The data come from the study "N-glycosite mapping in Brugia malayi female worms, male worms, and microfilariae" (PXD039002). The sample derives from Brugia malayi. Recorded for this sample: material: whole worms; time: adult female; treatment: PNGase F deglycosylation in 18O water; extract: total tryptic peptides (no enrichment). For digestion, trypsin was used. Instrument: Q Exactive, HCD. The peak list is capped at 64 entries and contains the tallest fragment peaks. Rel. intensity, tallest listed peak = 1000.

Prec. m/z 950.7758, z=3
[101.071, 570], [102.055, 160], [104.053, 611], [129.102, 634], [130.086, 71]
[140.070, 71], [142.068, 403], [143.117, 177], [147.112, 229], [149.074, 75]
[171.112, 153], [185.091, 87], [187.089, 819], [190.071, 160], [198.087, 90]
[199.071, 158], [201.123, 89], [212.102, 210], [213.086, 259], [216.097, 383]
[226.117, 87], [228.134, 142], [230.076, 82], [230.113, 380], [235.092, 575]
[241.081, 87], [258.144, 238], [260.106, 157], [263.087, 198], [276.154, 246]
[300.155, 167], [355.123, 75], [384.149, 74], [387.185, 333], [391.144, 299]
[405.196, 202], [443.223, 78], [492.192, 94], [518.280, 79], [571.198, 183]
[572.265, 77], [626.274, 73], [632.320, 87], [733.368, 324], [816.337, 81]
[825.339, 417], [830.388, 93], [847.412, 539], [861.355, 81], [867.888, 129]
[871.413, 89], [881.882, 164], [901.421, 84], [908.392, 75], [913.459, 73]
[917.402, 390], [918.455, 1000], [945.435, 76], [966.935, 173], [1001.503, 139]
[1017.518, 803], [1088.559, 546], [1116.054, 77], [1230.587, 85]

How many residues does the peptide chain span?
25 residues in total.

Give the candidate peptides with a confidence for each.
MMQTENDLDKAQEDLAVANTNLEEK (99%)

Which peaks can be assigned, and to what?
101.071  imm Q
102.055  imm E
104.053  imm M
129.102  y1-H2O+
130.086  y1-NH3+
143.117  int(AV-CO)
147.112  y1+
171.112  int(AV)
198.087  int(NT-H2O)
212.102  int(QT-H2O)
216.097  int(NT)
228.134  int(NL)
230.076  int(ND)
230.113  int(QT)
235.092  a2+
258.144  y2-H2O+
260.106  int(MQ)
263.087  b2+
276.154  y2+
300.155  int(DLA)
387.185  y3-H2O+
391.144  b3+
405.196  y3+
443.223  int(DKAQ)
492.192  b4+
518.280  y4+
632.320  y5+
733.368  y6+
816.337  b14-H2O++
825.339  b14++
830.388  y7-NH3+
847.412  y7+
881.882  b15++
901.421  y8-NH3+
908.392  b16-H2O++
917.402  b16++
918.455  y8+
966.935  b17++
1017.518  y9+
1088.559  y10+
1230.587  y22++

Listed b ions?
b2, b3, b4, b14, b15, b16 and b17.

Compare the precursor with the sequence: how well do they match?
The calculated m/z comes out at 950.7759, for an error of -0.1 ppm.